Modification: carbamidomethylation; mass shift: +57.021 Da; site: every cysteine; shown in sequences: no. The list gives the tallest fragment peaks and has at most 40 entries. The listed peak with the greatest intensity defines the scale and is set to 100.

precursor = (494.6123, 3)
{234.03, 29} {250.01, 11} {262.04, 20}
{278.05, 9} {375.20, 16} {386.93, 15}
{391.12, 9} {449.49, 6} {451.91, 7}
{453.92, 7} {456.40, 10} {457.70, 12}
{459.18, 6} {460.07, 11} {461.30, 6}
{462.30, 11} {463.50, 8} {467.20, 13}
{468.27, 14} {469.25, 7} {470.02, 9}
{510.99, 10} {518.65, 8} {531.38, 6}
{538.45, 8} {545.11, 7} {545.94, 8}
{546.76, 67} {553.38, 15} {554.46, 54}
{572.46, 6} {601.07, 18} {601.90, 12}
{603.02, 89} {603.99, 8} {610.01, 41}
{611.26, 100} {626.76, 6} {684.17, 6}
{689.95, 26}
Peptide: NFQQHILNILNK (0.70)
Neutral mass: 1480.815 Da
Fragment ions:
- y9^2+, 546.76
- b2, 262.04
- b9^2+, 554.46
- a2, 234.03
- b10^2+ or y10^2+, 611.26

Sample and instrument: The specimen is from Homo sapiens. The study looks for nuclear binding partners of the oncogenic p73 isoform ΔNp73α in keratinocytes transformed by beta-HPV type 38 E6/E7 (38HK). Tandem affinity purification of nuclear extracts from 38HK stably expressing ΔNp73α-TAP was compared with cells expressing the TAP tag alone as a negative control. Sample conditions: strain: 38HK (HPV38 E6/E7-transformed keratinocytes); material: nuclear protein extract; extract: tandem affinity purification (IgG then calmodulin). Enzymatic digestion was performed using trypsin. Fragment spectra were generated by CID and measured on LTQ Orbitrap Elite. Fragment masses are of low resolution, good to about 0.5 m/z.